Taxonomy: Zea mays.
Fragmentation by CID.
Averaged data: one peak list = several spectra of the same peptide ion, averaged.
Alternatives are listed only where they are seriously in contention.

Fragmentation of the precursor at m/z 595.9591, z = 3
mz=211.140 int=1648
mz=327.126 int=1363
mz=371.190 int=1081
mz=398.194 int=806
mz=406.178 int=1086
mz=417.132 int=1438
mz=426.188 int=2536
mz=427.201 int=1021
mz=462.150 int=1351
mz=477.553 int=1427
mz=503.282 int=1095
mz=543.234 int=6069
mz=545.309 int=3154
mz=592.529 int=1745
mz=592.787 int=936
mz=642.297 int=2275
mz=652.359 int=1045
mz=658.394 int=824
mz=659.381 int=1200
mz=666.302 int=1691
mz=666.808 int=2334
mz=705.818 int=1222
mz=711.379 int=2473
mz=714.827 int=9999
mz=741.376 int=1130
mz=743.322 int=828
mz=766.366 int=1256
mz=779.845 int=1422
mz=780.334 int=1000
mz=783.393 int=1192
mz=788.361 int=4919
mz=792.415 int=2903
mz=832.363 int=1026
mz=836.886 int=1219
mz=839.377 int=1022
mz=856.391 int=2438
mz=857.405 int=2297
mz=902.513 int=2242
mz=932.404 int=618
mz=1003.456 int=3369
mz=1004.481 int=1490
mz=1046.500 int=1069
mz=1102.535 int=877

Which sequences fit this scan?
LPFPDNVFDVVHC(+57.02)GK(+42.01)
Match probability: 99%

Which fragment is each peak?
211.140: b2, 327.126: int PDN, 371.190: y6++, 406.178: y3, 543.234: y4, 642.297: y5, 666.302: y11++, 666.808: y11++ iso1, 705.818: y12-H2O++, 714.827: y12++, 741.376: y6, 766.366: b7-NH3, 779.845: y13-NH3++, 780.334: y13-NH3++ iso1, 783.393: b7, 788.361: y13++, 836.886: y14++, 839.377: y7-NH3, 856.391: y7, 857.405: y7 iso1, 1003.456: y8, 1102.535: y9